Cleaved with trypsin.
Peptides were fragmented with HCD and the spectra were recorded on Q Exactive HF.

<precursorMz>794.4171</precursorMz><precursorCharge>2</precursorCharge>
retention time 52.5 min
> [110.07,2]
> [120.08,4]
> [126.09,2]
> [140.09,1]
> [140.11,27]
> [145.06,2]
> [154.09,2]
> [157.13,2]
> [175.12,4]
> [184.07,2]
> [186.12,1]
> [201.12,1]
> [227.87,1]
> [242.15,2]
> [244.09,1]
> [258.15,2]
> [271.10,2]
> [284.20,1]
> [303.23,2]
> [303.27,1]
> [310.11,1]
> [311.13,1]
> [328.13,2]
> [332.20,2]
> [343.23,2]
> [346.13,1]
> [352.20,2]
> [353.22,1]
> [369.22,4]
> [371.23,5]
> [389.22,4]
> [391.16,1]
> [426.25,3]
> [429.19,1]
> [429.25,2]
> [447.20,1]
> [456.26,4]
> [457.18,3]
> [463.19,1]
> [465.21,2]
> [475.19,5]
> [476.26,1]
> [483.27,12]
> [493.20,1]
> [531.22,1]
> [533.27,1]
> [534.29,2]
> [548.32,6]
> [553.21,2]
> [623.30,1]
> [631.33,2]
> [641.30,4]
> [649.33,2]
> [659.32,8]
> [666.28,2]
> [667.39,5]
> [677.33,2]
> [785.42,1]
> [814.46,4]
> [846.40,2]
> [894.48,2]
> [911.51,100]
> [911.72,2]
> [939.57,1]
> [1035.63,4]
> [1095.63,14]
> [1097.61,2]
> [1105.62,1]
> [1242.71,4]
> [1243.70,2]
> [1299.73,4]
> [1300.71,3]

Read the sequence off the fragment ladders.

Precursor at m/z 794.4171 and 2+, hence neutral mass 1586.820 Da.

y series, read from the C-terminus, starting from water plus a proton (19.018):
y1 175.12: +156.10 = R
y3 369.22: +194.10 = a gap that fits G + H, or P + P (order open)
y4 426.25: +57.03 = G
y5 483.27: +57.02 = G
y(n) 667.39: +184.12 = a gap that fits A + L/I (order open)
y(n) 814.46: +147.07 = F
y(n) 911.51: +97.05 = P
y(n) 1095.63: +184.12 = a gap that fits A + L/I (order open)
y(n) 1242.71: +147.08 = F
y(n) 1299.73: +57.02 = G
What remains between the final y ion and the whole peptide (MH+)? 288.10 = an unassigned stretch

Reading the b ions from the N-terminus, with a proton (1.007) as the start:
b2 145.06: +144.05 = a gap that fits G + S (order open)
b(n) 346.13: +201.07 = a gap that fits N + S (order open)
b(n) 493.20: +147.07 = F
b(n) 677.33: +184.13 = a gap that fits A + L/I (order open)

b 145.06 plus y 1299.73 differs from the neutral mass plus two protons by 144.04 = a gap that fits G + S (order open)

Combined: [144.05][144.04]GF[184.13]PF[184.12]GG[194.10]R. These steps give only the mass of each gap.

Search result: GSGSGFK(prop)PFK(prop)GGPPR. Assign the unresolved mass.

144.05: GS, 144.053 by calculation
144.04: GS, 144.053 by calculation
184.13: K(prop), 184.121 by calculation
184.12: K(prop), 184.121 by calculation
194.10: PP, 194.106 by calculation
The peptide's calculated mass is 1586.821 Da.

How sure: fairly confident
Labelled peaks:
120.08 → Imm-F
145.06 → b2
175.12 → y1
184.07 → b3-H2O
242.15 → int. K(prop)G
271.10 → b4-H2O
328.13 → b5-H2O
332.20 → int. FK(prop)
346.13 → b5
352.20 → y3-NH3
369.22 → y3
389.22 → int. GFK(prop)
426.25 → y4
429.25 → int. FK(prop)P
456.26 → y8(2+)
465.21 → a6
475.19 → b6-H2O
483.27 → y5
493.20 → b6
548.32 → y9(2+)
649.33 → a7
659.32 → b7-H2O
667.39 → y6
677.33 → b7
785.42 → prec-H2O(2+)
814.46 → y7
894.48 → y8-NH3
911.51 → y8
1095.63 → y9
1242.71 → y10
1299.73 → y11